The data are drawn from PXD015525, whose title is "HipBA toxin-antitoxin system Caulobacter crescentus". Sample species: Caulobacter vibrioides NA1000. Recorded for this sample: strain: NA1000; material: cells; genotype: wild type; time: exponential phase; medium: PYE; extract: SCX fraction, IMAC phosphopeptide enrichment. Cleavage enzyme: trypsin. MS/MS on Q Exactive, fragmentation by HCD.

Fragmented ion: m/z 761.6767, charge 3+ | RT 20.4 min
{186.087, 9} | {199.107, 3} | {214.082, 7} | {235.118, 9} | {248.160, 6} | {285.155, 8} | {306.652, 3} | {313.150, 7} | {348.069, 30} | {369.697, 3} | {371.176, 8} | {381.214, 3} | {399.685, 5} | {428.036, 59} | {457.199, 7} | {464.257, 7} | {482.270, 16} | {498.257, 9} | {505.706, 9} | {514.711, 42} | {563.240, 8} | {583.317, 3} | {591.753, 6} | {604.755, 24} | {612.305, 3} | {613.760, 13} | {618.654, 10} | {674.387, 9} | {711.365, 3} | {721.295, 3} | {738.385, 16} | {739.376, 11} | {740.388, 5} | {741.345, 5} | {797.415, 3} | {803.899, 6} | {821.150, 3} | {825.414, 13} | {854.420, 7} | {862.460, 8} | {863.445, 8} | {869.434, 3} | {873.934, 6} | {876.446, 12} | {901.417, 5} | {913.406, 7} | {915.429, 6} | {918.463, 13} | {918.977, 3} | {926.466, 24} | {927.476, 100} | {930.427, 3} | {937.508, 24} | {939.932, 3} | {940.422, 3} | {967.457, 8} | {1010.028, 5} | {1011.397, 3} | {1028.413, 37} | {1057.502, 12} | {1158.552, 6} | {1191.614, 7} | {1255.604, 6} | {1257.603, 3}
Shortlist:
1) RFGHNEGDDPTMTSPLM(ox)YAK (confidence 0.99)
Modified residues: oxidation on M17
Molecular formula: C97H147N27O33S2
Theoretical neutral mass: 2282.0096 Da
Backbone bonds with an ion: 12 of 19
Organism: Caulobacter vibrioides
Stretches of unproven order: R1-H4, P15-M17, Y18-K20
Peak annotations: 381.214 = y3; 738.385 = y6; 369.697 = y6 2+; 825.414 = y7; 926.466 = y8; 1057.502 = y9; 1158.552 = y10; 1255.604 = y11; 498.257 = b4; 612.305 = b5; 306.652 = b5 2+; 741.345 = b6; 371.176 = b6 2+; 399.685 = b7 2+; 457.199 = b8 2+; 1028.413 = b9; 514.711 = b9 2+; 563.240 = b10 2+; 613.760 = b11 2+; 674.387 = y6-CH4SO; 862.460 = y8-CH4SO; 1191.614 = y11-CH4SO; 1011.397 = b9-NH3; 505.706 = b9-H2O 2+; 604.755 = b11-H2O 2+; 721.295 = b13-NH3 2+